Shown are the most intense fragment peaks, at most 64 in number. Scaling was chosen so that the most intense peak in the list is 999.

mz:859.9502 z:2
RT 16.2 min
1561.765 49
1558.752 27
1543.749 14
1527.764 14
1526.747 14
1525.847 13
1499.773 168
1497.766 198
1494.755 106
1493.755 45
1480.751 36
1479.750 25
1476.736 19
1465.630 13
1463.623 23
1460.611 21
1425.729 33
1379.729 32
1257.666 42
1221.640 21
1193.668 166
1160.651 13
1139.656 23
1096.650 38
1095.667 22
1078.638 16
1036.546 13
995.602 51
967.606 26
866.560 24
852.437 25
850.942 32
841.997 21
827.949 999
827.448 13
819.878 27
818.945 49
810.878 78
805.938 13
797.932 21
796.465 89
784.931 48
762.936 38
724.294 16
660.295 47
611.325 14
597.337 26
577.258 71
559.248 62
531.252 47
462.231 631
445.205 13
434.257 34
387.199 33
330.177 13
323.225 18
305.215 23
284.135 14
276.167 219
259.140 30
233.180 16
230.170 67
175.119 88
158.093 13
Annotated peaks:
ion	m/z
y1	175.119
y2	276.167
y4	462.231
y5	577.258
y6	724.294
b1	434.257
b2	866.560
b3	995.602
b5	1257.666
y1-17	158.093
y2-17	259.140
y3-18	387.199
y4-17	445.205
y5-18	559.248
y6-64	660.295
y8-64	1221.640
b4-64	1078.638
b5-64	1193.668
b7-64	1379.729
b7-18	1425.729
a3	967.606
p-64^2+	827.949
p-18^2+	850.942
whole tag	305.215
Possible peptides:
1) [+304.2071]-EK[+304.2071]EM[+15.9949]N[+0.9840]GETR | almost certain
Modifications: a TMTpro tag on the N-terminus, a TMTpro tag on K2, oxidation on M4 and deamidation on N5
Calculated monoisotopic mass: 1717.8802 Da
Error: +3.3 ppm
Share of listed intensity explained: 64%
Cleavages seen: 7 of 8
From protein: Nucleolar RNA helicase 2 (DDX21, Q9NR30)
Position in protein: 136-144

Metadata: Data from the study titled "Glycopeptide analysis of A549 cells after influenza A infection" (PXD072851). The sample: organism: Homo sapiens; influenza A virus; strain: A549; material: cells; fraction: F13. Proteins were proteolysed with trypsin. Fragmentation | HCD.